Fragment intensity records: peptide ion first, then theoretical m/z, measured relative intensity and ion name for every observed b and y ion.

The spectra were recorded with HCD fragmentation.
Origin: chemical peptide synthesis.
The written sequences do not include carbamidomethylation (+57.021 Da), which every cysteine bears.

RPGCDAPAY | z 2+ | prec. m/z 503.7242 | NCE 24
182.081(81%) = y_1
253.118(2%) = y_2
254.161(4%) = b_2
293.624(1%) = b_5 2+
311.183(1%) = b_3
329.142(15%) = b_6 2+
350.171(72%) = y_3
377.669(69%) = b_7 2+
413.187(42%) = b_8 2+
421.208(3%) = y_4
471.213(1%) = b_4
536.235(1%) = y_5
586.240(7%) = b_5
657.277(100%) = b_6
753.287(1%) = y_7
754.330(1%) = b_7
825.367(82%) = b_8
850.340(1%) = y_8

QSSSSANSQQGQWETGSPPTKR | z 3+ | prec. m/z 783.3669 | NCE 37
175.119(32%) = y_1
216.098(25%) = b_2
251.161(4%) = y_4 2+
299.687(17%) = y_5 2+
303.130(3%) = b_3
303.214(7%) = y_2
343.203(4%) = y_6 2+
404.262(4%) = y_3
422.238(3%) = y_8 2+
501.314(28%) = y_4
579.799(5%) = y_10 2+
598.367(100%) = y_5
662.274(4%) = b_7
672.339(4%) = y_12 2+
685.399(25%) = y_6
742.421(55%) = y_7
843.468(89%) = y_8
972.511(60%) = y_9
1158.590(52%) = y_10
1286.649(7%) = y_11
1343.670(30%) = y_12
1471.729(6%) = y_13
1686.819(2%) = y_15

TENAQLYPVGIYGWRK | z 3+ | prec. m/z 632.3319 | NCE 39
147.113(6%) = y_1
231.098(58%) = b_2
273.661(2%) = y_4 2+
303.214(6%) = y_2
345.140(21%) = b_3
355.193(7%) = y_5 2+
411.735(1%) = y_6 2+
416.178(16%) = b_4
440.245(6%) = y_7 2+
489.293(5%) = y_3
489.780(3%) = y_8 2+
538.306(24%) = y_9 2+
544.236(7%) = b_5
546.315(28%) = y_4
619.838(9%) = y_10 2+
657.320(8%) = b_6
709.378(52%) = y_5
820.384(2%) = b_7
822.462(10%) = y_6
879.484(77%) = y_7
978.552(25%) = y_8
1075.605(100%) = y_9
1238.668(21%) = y_10
1351.752(7%) = y_11

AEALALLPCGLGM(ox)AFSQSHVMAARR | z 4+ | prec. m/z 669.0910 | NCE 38
175.119(84%) = y_1
201.087(100%) = b_2
272.124(77%) = b_3
385.208(28%) = b_4
456.245(29%) = b_5
528.280(8%) = y_9 2+
569.329(20%) = b_6
571.796(25%) = y_10 2+
604.335(13%) = y_5
645.330(26%) = y_11 2+
664.650(23%) = y_18 3+
680.849(41%) = y_12 2+
682.413(19%) = b_7
754.366(9%) = y_13 2+
782.877(33%) = y_14 2+
867.930(29%) = y_16 2+
927.494(6%) = y_8
947.945(27%) = y_17 2+
996.472(29%) = y_18 2+

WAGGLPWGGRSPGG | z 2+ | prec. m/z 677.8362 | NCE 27
230.114(2%) = y_3
258.124(9%) = b_2
315.145(2%) = b_3
317.146(2%) = y_4
372.167(10%) = b_4
387.188(1%) = y_8 2+
435.714(22%) = y_9 2+
473.247(1%) = y_5
485.251(24%) = b_5
492.257(2%) = y_10 2+
530.268(3%) = y_6
549.278(1%) = y_12 2+
582.303(1%) = b_6
584.797(1%) = y_13 2+
587.290(11%) = y_7
611.809(1%) = b_12 2+
768.383(1%) = b_7
773.369(5%) = y_8
825.404(1%) = b_8
870.422(100%) = y_9
983.506(2%) = y_10
1038.527(1%) = b_10
1040.527(3%) = y_11
1097.549(16%) = y_12
1125.559(2%) = b_11
1168.586(4%) = y_13

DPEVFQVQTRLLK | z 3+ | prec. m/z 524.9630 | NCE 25
147.113(6%) = y_1
213.087(17%) = b_2
260.197(1%) = y_2
342.130(34%) = b_3
373.281(1%) = y_3
379.748(3%) = y_6 2+
429.282(9%) = y_7 2+
441.198(14%) = b_4
493.311(17%) = y_8 2+
529.382(1%) = y_4
566.846(100%) = y_9 2+
588.266(2%) = b_5
600.804(3%) = b_10 2+
616.380(59%) = y_10 2+
630.430(3%) = y_5
657.346(1%) = b_11 2+
680.901(68%) = y_11 2+
713.888(1%) = b_12 2+
716.325(2%) = b_6
729.427(4%) = y_12 2+
758.488(5%) = y_6
815.393(1%) = b_7
857.557(4%) = y_7
985.615(1%) = y_8
1132.684(1%) = y_9